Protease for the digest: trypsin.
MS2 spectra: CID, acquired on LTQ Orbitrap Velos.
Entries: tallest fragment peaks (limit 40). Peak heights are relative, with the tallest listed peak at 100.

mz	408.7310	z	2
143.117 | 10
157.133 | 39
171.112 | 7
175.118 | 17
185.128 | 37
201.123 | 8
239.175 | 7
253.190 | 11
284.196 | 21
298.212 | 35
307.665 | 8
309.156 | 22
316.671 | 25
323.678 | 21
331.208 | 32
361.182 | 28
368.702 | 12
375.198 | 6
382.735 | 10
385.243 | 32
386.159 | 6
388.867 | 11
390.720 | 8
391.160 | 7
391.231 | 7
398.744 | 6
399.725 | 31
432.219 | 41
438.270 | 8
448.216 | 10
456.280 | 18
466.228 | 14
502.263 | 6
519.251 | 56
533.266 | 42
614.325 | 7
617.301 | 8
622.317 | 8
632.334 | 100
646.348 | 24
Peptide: ALLSGAER
Probability correct: 99%
Formula: C34H61N11O12; Monoisotopic mass: 815.4501 Da; Explained intensity: 55%; Bonds covered: 5 of 7; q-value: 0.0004; Stretches of unproven order: A1-L2, A6-E7
Labelled peaks:
175.118  y1
375.198  y3
432.219  y4
519.251  y5
632.334  y6
316.671  y6²⁺
185.128  b2
298.212  b3
385.243  b4
614.325  y6-H2O
307.665  y6-H2O²⁺
157.133  a2
399.725  p-H2O²⁺
201.123  int(LS)